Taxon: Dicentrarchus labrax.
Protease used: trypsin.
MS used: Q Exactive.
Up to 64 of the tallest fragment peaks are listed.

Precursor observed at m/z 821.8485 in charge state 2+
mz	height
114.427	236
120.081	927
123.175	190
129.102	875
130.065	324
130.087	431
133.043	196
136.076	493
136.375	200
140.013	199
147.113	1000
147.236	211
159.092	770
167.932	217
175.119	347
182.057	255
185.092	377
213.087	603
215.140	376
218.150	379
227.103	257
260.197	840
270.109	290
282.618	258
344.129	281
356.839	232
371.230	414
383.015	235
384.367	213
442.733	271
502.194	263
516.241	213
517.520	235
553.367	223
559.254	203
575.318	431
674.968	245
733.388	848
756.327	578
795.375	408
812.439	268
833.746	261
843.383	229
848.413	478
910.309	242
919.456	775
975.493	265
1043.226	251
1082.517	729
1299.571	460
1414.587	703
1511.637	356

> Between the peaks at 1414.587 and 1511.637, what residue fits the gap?
The spacing comes out at 97.050. That corresponds to proline (P), residue mass 97.053.

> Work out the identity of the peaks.
y1 +K 147.11; y2 +L 260.20; y4 +WE 575.32; y6 +GT 733.39; y7 +D 848.41; y8 +A 919.46; y9 +Y 1082.52; y11 +GC[+57.0215] 1299.57; y12 +D 1414.59; y13 +P 1511.64; y13^2 756.33; b3 +MPD 344.13; b8 910.31; y1-H2O 129.10; y1-NH3 130.09; y3-H2O 371.23; int(PD-CO) 185.09; int(PD) 213.09; int(PDG) 270.11; imm C(cam) 133.04; imm Y 136.08; imm W 159.09

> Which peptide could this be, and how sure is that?
MPDGC[+57.0215]YADGTWELK 0.99

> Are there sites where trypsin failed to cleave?
None.

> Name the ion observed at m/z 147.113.
At m/z 147.113 the ion is y1, which denotes the last residue (K), charge 1+.

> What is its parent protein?
PH domain-containing protein (fermt2, A0A8C4EDD3), residues 63 to 76.